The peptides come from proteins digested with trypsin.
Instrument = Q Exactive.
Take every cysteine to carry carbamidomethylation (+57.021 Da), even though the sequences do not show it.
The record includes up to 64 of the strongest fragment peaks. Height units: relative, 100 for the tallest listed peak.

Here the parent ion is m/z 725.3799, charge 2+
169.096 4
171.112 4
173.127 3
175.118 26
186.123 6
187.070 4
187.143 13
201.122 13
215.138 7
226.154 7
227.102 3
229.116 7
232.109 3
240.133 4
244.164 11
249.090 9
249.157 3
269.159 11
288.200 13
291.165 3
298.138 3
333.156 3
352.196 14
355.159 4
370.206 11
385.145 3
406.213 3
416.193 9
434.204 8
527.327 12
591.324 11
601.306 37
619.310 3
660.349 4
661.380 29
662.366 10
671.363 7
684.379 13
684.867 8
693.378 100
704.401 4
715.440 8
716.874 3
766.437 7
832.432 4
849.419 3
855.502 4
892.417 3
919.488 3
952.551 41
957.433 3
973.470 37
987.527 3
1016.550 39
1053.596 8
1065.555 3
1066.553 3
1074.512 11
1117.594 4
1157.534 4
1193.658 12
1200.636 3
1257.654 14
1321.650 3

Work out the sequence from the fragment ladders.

The precursor at m/z 725.3799, charge 2+, has a neutral mass of 1448.745 Da.

In the y series, reading runs from the C-terminus and begins at water plus a proton (19.018):
y1 175.118: +156.100 = R
y2 288.200: +113.082 = L/I
y 591.324: +303.124 = possibly M(+15.99) + R
y 704.401: +113.077 = L/I
y 919.488: +215.087 = possibly N + T, or Q + S
y 1016.550: +97.062 = P
y 1117.594: +101.044 = T
y 1321.650: +204.056 = possibly G + M(+15.99)
The last y ion falls 128.10 short of MH+, which corresponds to K

Take a proton (1.007) as the start and read the b series from the N-terminus:
b2 186.123: +185.116 = possibly G + K
b3 333.156: +147.033 = M(+15.99)
b4 434.204: +101.048 = T

Between the cleavages of b 186.123 and y 1321.650, by the precursor mass: 57.01 = G

These steps get as far as KGM[Oxidation]TP[215.087]L[303.124]LR, leaving the gaps open. L stands for leucine or isoleucine, which have the same mass.

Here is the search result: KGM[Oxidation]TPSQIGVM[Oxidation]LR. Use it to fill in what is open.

215.087 Da is SQ, whose residues add up to 215.091.
303.124 Da is GVM[Oxidation], whose residues add up to 303.125.
The whole peptide comes to 1448.748 Da, against 1448.745 measured.

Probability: 99%
Fragment ions:
693.378 → parent-CH4SO++
952.551 → y9-CH4SO
1016.550 → y9
175.118 → y1
1257.654 → y12-CH4SO
288.200 → y2
527.327 → y5-CH4SO
591.324 → y5
269.159 → b3-CH4SO
370.206 → b4-CH4SO
416.193 → b4-H2O
434.204 → b4
1053.596 → y10-CH4SO
186.123 → b2
169.096 → b2-NH3
1117.594 → y10
855.502 → y8-CH4SO
704.401 → y6
333.156 → b3
919.488 → y8
1200.636 → y11-CH4SO
1321.650 → y12